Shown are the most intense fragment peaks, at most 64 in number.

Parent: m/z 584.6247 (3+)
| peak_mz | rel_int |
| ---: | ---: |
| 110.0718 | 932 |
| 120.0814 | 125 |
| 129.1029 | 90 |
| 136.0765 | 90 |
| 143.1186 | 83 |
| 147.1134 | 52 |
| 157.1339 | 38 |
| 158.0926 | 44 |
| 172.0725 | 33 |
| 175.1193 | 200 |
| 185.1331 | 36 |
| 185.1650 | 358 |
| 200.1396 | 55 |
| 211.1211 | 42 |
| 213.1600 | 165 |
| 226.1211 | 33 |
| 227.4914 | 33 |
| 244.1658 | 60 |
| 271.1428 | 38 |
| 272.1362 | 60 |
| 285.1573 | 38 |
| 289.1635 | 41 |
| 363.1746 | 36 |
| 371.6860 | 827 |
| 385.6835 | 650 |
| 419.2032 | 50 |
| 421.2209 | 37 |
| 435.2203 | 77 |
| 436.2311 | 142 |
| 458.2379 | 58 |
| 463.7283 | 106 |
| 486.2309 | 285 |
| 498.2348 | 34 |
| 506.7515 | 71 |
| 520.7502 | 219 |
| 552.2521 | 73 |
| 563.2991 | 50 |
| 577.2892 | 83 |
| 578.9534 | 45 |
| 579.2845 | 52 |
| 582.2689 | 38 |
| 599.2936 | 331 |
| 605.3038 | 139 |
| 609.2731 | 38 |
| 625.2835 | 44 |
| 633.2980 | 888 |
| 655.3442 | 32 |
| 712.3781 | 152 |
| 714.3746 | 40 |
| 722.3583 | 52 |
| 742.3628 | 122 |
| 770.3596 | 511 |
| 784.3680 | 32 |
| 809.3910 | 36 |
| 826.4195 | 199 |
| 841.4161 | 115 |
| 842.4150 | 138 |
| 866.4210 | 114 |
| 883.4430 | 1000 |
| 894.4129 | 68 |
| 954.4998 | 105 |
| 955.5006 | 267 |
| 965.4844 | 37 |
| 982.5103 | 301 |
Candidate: AREEFHVGNLYFNR [99%]
Mods: none
Calculated mass: 1750.8540 Da
Error: -1.0 ppm
Intensity explained: 70%
Order not fixed by the main ion series: A1-E4
Fragment ions: {"y1+": 175.1193, "y2+": 289.1635, "y3+": 436.2311, "y4+": 599.2936, "y5+": 712.3781, "y6+": 826.4195, "y7+": 883.4430, "y8+": 982.5103, "b4+": 486.2309, "b5+": 633.2980, "b6+": 770.3596, "b6++": 385.6835, "b7++": 435.2203, "b8++": 463.7283, "b9++": 520.7502, "b10++": 577.2892, "y1-NH3+": 158.0926, "y2-NH3+": 272.1362, "y3-NH3+": 419.2032, "y4-NH3+": 582.2689, "y6-NH3+": 809.3910, "y7-NH3+": 866.4210, "y8-NH3+": 965.4844, "b2-NH3+": 211.1211, "a4+": 458.2379, "a5+": 605.3038, "a6+": 742.3628, "p-NH3+++": 578.9534, "int. GN": 172.0725, "int. VGN": 271.1428, "int. GNL": 285.1573, "immonium H": 110.0718, "immonium F": 120.0814, "immonium Y": 136.0765, "p-NH3+++ iso1": 579.2845}

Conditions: The digest was prepared with trypsin. Spectra were recorded on Q Exactive HF using HCD fragmentation.